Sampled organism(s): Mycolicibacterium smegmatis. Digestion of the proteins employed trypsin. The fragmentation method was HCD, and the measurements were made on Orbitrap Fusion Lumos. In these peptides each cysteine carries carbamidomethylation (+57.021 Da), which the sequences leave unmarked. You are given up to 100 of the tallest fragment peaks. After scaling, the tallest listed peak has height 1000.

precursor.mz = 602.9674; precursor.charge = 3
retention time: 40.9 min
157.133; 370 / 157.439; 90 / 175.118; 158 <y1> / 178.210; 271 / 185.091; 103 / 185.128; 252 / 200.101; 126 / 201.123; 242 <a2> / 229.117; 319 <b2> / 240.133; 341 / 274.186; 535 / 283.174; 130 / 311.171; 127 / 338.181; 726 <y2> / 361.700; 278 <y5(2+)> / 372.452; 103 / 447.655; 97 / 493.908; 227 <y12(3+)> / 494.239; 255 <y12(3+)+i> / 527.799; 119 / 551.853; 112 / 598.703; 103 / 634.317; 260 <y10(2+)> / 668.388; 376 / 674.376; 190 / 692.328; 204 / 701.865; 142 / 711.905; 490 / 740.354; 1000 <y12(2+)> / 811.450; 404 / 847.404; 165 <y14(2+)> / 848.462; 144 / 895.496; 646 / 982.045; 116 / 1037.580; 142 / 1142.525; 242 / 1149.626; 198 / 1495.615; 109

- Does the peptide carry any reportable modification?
  No reportable modification.

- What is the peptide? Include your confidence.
  LDVPDVETTDIRDYR
Confidence: confident